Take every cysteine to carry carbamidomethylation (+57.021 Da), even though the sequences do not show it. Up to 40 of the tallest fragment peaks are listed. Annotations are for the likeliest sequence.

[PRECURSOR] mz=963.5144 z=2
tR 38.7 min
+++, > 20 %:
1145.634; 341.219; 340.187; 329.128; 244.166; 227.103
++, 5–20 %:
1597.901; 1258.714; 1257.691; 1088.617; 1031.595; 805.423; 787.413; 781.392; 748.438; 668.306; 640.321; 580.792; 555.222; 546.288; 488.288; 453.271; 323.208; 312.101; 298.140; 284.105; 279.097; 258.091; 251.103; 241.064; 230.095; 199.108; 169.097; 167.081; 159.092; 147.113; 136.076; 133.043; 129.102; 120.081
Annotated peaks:
147.113,y1+
244.166,y2+
341.219,y3+
488.288,y4+
748.438,y6+
1031.595,y9+
1088.617,y10+
1145.634,y11+
1258.714,y12+
1597.901,y15+
258.091,b2+
329.128,b3+
555.222,b5+
668.306,b6+
781.392,b7+
129.102,y1-H2O+
323.208,y3-H2O+
133.043,a1+
230.095,a2+
169.097,int. PA
199.108,int. PE-CO
227.103,int. PE
298.140,int. APE
340.187,int. PEL
453.271,int. PELL
120.081,F immonium
Top hit: CPAPELLGGPSVFLFPPK (99%)
Calculated monoisotopic mass: 1925.0121 Da | Bond coverage: 12 of 17 | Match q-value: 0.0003 | Observed mass: 1925.014 Da | Order taken from the database: C1-P2, P4-E5, P10-V12, F13-L14

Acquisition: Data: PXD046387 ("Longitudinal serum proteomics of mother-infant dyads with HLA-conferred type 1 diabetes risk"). This sample is of Homo sapiens origin. The sample: material: serum; clinical group: HLA-conferred type 1 diabetes risk; time: time of delivery. Enzyme used for proteolysis: trypsin. Tandem mass spectra were obtained on Q Exactive HF by means of HCD fragmentation.